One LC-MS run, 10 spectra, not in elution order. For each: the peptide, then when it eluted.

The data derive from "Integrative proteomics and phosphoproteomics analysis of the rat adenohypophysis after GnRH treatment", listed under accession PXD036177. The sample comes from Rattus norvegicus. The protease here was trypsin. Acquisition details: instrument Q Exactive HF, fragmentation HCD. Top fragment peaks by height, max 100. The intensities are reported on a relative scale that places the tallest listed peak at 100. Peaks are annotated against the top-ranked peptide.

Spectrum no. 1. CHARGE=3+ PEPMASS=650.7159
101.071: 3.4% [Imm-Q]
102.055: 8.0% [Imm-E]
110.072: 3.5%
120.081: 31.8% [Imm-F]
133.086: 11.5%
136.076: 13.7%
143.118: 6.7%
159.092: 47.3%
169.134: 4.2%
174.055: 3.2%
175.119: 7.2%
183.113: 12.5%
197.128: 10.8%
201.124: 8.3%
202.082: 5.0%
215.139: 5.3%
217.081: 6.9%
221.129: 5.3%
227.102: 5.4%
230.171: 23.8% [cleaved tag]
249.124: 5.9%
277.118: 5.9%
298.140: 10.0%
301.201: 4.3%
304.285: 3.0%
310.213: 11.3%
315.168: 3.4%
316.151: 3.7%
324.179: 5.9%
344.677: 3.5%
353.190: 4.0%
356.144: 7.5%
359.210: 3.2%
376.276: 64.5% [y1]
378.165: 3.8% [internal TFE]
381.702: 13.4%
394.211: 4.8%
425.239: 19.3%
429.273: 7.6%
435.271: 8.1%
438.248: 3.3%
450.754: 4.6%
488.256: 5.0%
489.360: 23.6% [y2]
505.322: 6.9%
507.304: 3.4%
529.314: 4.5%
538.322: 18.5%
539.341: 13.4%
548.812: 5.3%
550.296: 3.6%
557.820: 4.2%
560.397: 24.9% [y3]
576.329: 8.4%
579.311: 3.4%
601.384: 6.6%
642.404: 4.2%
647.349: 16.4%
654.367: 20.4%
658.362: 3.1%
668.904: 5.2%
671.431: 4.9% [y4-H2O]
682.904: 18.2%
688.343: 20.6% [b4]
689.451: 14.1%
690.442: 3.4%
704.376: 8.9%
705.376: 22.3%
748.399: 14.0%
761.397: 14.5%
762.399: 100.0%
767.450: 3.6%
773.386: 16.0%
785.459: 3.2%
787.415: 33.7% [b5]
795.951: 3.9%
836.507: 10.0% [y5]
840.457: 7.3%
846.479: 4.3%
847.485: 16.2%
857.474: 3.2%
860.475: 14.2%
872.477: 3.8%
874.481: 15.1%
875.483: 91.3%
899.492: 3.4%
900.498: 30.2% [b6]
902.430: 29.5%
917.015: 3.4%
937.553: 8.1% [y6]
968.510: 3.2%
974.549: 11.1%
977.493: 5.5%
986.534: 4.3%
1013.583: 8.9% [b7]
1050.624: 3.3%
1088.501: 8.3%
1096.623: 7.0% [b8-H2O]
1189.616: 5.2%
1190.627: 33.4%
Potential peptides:
1. [+229.1629]-QTNDVLLTFEALK[+229.1629] (high)
Apparently also in the isolation window: [+229.1629]-EELGDEWLTPDLFR, charge 3, m/z 650.33; its peaks: y1 175.119, y3 435.271, b2 488.256, y4 550.296, y5 647.349, b4 658.362, y6 748.399, b5 773.386, b6 902.430
RT: 51.3 min

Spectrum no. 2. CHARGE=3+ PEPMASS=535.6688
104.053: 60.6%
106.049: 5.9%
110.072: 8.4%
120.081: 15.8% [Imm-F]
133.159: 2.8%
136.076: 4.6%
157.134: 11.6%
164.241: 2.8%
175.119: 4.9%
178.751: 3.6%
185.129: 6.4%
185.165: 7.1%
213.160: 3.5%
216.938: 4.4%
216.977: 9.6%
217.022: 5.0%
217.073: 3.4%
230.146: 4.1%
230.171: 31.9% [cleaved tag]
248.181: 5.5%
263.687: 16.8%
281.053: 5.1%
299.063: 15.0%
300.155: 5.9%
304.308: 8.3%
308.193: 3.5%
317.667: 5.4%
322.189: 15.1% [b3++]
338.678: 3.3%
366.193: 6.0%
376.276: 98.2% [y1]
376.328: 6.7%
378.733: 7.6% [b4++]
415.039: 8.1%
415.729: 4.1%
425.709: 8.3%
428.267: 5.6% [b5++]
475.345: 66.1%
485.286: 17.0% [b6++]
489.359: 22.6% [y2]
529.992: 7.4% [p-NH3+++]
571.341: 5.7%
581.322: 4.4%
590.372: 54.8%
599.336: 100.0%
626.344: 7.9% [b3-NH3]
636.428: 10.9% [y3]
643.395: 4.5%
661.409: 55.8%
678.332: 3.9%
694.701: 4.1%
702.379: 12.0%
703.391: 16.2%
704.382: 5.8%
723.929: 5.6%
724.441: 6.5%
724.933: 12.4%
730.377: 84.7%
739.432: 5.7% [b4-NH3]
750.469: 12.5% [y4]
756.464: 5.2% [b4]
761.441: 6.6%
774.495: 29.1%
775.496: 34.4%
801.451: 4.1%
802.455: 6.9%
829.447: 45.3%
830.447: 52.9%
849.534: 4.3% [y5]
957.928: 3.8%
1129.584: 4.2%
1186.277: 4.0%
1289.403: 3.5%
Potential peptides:
1. [+229.1629]-RQELVNFLK[+229.1629] (high)
RT: 41.1 min

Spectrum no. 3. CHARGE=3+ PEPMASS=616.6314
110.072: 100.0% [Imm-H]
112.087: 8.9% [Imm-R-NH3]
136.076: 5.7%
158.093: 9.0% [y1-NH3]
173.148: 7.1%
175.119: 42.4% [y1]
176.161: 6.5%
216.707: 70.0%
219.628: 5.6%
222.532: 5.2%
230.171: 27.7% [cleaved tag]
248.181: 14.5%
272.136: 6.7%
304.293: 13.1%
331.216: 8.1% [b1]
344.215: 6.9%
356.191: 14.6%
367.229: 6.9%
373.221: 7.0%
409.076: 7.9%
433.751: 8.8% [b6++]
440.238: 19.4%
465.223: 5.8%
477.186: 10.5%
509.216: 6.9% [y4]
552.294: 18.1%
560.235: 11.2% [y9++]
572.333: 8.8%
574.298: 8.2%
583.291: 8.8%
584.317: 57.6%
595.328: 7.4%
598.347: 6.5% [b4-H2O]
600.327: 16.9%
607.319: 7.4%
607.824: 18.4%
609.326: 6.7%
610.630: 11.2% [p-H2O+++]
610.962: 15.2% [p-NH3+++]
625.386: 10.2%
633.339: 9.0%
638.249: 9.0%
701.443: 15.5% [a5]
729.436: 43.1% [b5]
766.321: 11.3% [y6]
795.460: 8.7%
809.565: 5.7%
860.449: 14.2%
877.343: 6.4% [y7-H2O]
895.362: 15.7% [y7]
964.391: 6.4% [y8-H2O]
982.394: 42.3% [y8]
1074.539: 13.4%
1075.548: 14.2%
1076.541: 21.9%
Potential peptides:
1. [+229.1629]-TPTSLHSEQESC[+57.0215]SR (high)
RT: 12.4 min

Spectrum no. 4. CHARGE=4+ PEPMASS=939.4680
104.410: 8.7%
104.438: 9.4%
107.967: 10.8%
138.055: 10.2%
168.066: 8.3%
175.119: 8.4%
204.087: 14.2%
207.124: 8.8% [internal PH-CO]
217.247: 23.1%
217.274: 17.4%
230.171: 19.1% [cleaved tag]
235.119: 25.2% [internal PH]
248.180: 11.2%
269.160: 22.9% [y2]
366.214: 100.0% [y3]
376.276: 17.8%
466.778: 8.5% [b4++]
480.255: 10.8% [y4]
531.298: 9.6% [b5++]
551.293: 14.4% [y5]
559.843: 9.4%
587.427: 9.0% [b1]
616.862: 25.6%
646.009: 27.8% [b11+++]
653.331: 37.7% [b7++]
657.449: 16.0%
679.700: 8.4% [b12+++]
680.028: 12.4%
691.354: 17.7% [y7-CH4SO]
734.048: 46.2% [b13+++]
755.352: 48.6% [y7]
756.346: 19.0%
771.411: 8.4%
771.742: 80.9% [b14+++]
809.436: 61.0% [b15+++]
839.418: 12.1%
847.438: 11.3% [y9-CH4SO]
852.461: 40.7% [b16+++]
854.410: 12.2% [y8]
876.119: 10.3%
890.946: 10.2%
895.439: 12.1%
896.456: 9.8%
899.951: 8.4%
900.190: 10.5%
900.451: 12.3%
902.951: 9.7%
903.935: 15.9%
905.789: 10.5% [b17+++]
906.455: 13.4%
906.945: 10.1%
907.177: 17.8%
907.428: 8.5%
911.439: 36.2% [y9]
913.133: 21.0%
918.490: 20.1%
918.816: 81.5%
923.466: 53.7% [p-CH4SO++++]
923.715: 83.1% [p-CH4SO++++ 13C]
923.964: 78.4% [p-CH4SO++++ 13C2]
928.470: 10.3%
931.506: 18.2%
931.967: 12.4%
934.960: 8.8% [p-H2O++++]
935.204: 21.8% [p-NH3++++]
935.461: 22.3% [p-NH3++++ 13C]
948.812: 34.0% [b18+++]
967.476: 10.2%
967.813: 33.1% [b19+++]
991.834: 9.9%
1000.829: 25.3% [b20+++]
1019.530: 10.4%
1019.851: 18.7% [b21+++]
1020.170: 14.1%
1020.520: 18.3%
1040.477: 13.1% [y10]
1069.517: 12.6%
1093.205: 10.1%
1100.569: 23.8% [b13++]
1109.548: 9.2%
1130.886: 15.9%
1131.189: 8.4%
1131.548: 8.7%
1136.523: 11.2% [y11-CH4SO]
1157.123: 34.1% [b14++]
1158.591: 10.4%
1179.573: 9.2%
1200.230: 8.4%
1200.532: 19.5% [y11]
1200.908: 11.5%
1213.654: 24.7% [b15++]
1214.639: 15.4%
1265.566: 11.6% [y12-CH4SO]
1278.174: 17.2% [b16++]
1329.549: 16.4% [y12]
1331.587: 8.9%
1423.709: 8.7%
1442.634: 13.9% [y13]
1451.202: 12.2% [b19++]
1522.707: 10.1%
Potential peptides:
1. [+229.1629]-K[+229.1629]SEEEEDASK[+229.1629]DTYIIEC[+57.0215]EGVGM[+15.9949]ANPHL (high)
RT: 40.0 min

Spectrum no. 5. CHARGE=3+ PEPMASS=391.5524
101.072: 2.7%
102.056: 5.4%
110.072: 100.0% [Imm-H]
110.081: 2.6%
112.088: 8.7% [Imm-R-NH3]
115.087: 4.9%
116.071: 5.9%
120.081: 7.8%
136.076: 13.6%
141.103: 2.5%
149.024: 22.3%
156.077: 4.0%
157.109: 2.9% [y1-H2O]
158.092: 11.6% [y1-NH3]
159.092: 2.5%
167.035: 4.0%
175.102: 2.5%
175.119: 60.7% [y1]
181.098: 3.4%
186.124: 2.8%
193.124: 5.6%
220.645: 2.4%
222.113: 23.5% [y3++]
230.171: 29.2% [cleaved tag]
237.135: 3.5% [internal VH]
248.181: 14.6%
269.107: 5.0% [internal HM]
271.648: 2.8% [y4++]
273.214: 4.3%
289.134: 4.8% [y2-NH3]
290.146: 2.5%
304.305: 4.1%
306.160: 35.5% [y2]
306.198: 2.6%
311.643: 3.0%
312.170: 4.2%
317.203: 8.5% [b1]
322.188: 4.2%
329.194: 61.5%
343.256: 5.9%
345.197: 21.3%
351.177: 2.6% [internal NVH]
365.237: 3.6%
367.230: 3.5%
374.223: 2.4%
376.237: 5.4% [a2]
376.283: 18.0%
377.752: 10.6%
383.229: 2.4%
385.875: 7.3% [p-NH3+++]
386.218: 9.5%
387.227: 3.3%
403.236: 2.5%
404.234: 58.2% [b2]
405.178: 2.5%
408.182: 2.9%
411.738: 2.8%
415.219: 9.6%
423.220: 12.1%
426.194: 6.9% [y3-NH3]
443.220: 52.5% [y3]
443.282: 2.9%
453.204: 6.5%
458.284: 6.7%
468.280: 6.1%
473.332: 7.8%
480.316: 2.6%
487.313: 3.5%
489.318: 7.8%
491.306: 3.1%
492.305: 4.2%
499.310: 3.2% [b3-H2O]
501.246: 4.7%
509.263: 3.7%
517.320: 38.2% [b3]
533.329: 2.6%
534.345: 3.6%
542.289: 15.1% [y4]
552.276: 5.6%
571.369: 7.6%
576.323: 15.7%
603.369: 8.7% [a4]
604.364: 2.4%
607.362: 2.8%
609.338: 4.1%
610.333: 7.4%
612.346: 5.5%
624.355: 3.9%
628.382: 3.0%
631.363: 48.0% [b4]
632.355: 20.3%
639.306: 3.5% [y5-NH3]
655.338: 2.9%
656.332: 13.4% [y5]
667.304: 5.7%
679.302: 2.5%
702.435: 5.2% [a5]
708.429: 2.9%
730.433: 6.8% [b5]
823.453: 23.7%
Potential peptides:
1. [+229.1629]-SSLNVHMR (high)
RT: 18.4 min

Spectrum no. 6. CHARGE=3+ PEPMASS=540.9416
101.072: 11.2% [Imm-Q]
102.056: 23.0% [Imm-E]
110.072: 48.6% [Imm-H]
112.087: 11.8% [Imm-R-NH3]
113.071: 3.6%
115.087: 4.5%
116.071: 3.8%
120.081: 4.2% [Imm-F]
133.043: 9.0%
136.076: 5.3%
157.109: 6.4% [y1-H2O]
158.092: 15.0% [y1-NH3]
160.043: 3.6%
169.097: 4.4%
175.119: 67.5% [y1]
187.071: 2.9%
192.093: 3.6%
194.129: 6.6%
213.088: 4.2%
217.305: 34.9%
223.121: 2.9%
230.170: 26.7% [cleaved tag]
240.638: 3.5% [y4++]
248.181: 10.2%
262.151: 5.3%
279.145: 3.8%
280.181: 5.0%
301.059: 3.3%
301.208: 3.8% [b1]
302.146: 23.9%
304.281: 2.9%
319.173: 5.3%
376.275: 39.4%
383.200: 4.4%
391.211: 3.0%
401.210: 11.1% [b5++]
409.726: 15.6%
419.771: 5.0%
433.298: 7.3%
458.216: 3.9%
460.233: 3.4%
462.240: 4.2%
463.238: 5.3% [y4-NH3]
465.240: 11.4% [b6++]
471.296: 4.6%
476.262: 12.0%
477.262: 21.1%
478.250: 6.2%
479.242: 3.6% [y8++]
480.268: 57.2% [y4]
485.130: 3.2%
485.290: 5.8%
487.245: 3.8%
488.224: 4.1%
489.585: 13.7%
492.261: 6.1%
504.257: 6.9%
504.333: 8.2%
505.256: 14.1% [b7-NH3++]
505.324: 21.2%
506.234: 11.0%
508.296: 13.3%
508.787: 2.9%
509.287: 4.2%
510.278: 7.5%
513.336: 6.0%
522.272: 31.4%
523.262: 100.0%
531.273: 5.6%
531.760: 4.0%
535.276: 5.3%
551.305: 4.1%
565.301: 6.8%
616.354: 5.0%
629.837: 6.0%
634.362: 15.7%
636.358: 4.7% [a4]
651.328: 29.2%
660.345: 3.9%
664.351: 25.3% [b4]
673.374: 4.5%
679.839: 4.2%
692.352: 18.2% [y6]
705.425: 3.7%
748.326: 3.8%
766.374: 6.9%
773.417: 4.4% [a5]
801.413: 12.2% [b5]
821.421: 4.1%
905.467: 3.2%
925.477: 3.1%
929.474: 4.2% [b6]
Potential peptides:
1. [+229.1629]-AFSEHQPDPAHR (fairly high)
RT: 13.2 min

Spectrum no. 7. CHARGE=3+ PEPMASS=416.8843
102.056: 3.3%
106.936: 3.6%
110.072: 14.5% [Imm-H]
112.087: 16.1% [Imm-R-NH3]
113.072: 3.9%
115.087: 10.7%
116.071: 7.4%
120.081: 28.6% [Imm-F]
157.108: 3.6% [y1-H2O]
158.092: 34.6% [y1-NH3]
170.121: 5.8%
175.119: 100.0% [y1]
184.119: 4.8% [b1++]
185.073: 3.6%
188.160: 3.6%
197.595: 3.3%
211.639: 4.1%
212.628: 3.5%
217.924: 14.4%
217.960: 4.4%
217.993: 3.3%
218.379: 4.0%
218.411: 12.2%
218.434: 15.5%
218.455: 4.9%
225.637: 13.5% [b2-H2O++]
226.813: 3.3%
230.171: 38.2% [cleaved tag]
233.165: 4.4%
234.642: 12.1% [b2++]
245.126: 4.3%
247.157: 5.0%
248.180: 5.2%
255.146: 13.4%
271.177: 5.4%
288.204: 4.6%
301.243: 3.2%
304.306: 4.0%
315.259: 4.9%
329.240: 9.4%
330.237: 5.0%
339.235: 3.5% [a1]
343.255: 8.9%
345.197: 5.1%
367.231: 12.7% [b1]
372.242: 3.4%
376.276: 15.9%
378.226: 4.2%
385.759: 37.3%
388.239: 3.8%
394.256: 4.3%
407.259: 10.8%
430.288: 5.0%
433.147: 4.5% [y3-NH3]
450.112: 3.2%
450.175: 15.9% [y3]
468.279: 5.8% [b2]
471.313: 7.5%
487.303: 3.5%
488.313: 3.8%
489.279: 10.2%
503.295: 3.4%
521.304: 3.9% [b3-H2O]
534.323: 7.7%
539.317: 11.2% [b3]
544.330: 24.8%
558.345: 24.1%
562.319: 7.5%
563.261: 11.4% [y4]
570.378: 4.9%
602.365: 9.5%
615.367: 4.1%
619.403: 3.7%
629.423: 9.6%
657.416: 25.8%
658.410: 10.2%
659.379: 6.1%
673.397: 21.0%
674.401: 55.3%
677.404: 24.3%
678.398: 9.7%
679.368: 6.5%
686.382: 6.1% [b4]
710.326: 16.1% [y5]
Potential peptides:
1. [+229.1629]-HTAFIC[+57.0215]DR (high)
RT: 18.0 min

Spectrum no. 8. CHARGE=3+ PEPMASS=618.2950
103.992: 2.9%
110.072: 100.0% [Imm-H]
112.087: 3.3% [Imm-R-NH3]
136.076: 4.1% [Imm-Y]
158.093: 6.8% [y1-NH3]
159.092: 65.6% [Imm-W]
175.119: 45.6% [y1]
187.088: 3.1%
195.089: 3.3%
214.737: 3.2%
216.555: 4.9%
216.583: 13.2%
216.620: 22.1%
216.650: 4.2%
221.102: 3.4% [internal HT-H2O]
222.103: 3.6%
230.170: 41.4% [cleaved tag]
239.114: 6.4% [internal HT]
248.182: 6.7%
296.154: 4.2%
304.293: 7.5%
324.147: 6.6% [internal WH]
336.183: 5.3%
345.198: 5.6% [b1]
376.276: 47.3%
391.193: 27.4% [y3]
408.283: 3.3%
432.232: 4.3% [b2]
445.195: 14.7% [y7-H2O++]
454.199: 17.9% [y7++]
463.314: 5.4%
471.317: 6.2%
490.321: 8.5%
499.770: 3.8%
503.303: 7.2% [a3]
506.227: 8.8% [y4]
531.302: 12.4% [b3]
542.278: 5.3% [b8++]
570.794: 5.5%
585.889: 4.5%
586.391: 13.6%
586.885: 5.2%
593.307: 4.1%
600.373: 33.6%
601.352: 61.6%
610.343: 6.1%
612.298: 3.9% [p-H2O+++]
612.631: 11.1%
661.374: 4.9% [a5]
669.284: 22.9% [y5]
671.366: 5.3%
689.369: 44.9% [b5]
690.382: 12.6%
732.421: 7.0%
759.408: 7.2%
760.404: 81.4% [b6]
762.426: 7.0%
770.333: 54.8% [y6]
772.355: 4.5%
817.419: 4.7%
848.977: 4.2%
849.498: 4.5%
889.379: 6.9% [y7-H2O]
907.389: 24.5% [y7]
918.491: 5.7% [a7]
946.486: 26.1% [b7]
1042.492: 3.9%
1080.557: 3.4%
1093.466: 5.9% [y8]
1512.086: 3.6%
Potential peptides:
1. [+229.1629]-DSVSAAWHTYDTDR (high)
RT: 28.2 min

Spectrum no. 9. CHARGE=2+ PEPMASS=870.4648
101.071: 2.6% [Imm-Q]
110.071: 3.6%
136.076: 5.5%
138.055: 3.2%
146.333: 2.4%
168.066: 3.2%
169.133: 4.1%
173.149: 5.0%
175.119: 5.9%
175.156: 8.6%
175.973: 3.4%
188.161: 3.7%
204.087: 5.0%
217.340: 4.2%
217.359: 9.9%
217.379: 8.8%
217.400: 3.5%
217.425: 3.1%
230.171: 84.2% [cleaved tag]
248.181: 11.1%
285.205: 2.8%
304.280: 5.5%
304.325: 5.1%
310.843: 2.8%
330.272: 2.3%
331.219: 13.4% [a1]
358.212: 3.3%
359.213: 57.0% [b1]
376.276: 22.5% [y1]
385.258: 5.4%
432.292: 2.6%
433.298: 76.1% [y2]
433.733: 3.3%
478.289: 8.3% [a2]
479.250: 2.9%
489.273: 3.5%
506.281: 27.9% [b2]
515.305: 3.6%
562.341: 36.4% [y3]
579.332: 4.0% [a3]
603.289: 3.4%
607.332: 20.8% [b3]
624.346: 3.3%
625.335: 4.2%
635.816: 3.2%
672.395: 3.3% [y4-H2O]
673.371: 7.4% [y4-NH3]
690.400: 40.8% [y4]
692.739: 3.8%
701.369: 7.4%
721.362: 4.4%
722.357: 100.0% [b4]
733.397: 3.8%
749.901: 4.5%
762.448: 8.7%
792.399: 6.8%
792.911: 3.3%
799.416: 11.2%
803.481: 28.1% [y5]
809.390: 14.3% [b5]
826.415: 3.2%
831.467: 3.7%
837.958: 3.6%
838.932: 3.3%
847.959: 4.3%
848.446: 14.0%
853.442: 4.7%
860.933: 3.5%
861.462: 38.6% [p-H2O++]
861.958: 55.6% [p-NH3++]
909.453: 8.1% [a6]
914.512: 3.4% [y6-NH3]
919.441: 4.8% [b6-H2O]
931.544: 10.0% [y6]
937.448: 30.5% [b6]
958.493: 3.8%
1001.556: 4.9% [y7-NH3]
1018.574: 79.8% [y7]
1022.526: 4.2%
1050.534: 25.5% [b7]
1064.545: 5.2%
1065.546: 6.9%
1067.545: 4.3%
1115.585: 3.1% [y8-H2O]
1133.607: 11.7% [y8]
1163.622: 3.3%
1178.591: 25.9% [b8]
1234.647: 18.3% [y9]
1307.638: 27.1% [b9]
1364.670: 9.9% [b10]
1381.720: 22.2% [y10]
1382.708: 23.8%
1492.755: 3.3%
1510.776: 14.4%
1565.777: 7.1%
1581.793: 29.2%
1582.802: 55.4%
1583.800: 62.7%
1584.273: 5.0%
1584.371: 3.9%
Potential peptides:
1. [+229.1629]-EFTDSQLQEGK[+229.1629] (high)
RT: 30.4 min

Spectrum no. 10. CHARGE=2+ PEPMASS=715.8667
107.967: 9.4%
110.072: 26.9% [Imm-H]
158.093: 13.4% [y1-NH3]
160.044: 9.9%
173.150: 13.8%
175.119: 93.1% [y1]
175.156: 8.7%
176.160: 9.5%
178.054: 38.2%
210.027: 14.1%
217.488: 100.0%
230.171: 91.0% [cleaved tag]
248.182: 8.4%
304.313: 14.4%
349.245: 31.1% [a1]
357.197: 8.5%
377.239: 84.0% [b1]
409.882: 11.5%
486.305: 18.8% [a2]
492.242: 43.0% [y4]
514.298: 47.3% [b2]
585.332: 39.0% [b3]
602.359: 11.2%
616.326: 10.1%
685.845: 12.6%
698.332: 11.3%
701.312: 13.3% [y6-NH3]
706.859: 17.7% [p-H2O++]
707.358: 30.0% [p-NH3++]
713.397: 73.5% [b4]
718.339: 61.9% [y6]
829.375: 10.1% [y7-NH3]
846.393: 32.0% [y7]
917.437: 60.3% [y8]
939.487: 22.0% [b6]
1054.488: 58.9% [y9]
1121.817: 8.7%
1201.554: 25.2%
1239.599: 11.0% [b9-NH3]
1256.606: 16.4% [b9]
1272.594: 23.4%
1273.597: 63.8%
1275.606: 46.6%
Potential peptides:
1. [+229.1629]-FHAQPETSER (high)
RT: 13.5 min